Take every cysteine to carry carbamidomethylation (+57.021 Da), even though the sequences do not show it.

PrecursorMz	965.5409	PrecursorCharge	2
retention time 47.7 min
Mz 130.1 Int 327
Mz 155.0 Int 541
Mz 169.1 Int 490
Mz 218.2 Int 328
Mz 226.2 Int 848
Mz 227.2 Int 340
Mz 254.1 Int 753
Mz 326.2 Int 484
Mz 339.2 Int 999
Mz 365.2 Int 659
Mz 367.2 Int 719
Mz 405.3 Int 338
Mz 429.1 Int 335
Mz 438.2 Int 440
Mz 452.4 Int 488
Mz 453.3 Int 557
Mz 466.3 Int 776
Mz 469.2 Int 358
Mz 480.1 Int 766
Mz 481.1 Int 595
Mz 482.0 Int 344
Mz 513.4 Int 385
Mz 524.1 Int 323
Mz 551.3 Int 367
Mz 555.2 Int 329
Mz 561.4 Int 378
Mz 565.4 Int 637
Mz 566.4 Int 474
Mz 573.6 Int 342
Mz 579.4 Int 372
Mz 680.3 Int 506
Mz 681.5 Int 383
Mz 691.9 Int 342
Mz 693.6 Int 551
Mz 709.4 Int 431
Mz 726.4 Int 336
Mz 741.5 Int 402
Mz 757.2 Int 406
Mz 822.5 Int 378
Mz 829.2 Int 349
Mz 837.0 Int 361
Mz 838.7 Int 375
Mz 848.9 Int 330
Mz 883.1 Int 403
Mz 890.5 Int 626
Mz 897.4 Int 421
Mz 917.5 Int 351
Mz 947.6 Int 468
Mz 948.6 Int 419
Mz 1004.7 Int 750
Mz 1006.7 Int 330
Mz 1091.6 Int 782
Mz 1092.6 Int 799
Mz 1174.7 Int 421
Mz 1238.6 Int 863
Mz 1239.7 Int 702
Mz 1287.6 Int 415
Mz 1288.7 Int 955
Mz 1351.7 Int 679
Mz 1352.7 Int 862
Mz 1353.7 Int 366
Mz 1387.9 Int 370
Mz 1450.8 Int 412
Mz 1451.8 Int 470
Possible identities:
* GPVILVLM[+15.9949]SGGPIDVTFAK [very strong, 99%]
Mods: oxidation on M8 | Formula: C89H148N20O25S | Bonds covered: 15 of 18 | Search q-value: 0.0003
Ion assignments:
Mz 130.1 Int 327 ?
Mz 155.0 Int 541 b(2)
Mz 169.1 Int 490 ?
Mz 218.2 Int 328 y(2)
Mz 226.2 Int 848 a(3)
Mz 227.2 Int 340 ?
Mz 254.1 Int 753 b(3)
Mz 326.2 Int 484 ?
Mz 339.2 Int 999 ?
Mz 365.2 Int 659 y(3)
Mz 367.2 Int 719 b(4)
Mz 405.3 Int 338 ?
Mz 429.1 Int 335 ?
Mz 438.2 Int 440 ?
Mz 452.4 Int 488 ?
Mz 453.3 Int 557 ?
Mz 466.3 Int 776 y(4)
Mz 469.2 Int 358 ?
Mz 480.1 Int 766 ?
Mz 481.1 Int 595 ?
Mz 482.0 Int 344 ?
Mz 513.4 Int 385 ?
Mz 524.1 Int 323 ?
Mz 551.3 Int 367 ?
Mz 555.2 Int 329 ?
Mz 561.4 Int 378 b(6)-H2O
Mz 565.4 Int 637 y(5)
Mz 566.4 Int 474 ?
Mz 573.6 Int 342 ?
Mz 579.4 Int 372 b(6)
Mz 680.3 Int 506 y(6)
Mz 681.5 Int 383 ?
Mz 691.9 Int 342 ?
Mz 693.6 Int 551 ?
Mz 709.4 Int 431 ?
Mz 726.4 Int 336 ?
Mz 741.5 Int 402 ?
Mz 757.2 Int 406 ?
Mz 822.5 Int 378 ?
Mz 829.2 Int 349 ?
Mz 837.0 Int 361 ?
Mz 838.7 Int 375 ?
Mz 848.9 Int 330 ?
Mz 883.1 Int 403 ?
Mz 890.5 Int 626 y(8)
Mz 897.4 Int 421 ?
Mz 917.5 Int 351 ?
Mz 947.6 Int 468 y(9)
Mz 948.6 Int 419 ?
Mz 1004.7 Int 750 y(10)
Mz 1006.7 Int 330 ?
Mz 1091.6 Int 782 y(11)
Mz 1092.6 Int 799 ?
Mz 1174.7 Int 421 ?
Mz 1238.6 Int 863 y(12)
Mz 1239.7 Int 702 y(12) iso1
Mz 1287.6 Int 415 ?
Mz 1288.7 Int 955 ?
Mz 1351.7 Int 679 y(13)
Mz 1352.7 Int 862 ?
Mz 1353.7 Int 366 ?
Mz 1387.9 Int 370 ?
Mz 1450.8 Int 412 y(14)
Mz 1451.8 Int 470 ?

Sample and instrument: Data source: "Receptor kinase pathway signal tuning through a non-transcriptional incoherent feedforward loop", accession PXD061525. The sample comes from Arabidopsis thaliana. The study asks how CLE45 peptide signalling through the receptor kinase BAM3 regulates its downstream effector MAKR5 in Arabidopsis vascular development. MAKR5-GFP was immunoprecipitated from wild-type or bam3-2 backgrounds after mock or CLE45 treatment in three experiments (roots, seedlings, VISUAL-assay cotyledons). Interactors and MAKR5 phosphorylation were analysed by LC-MS/MS. Sample details: treatment: CLE45 peptide; material: seedlings; dose: 20 nM; time: 2 h treatment; extract: anti-GFP immunoprecipitate, MAKR5 gel band 60-100 kDa. Digestion of the proteins employed trypsin. Data were collected on Orbitrap Fusion. Expect fragment mass errors of up to 0.5 m/z.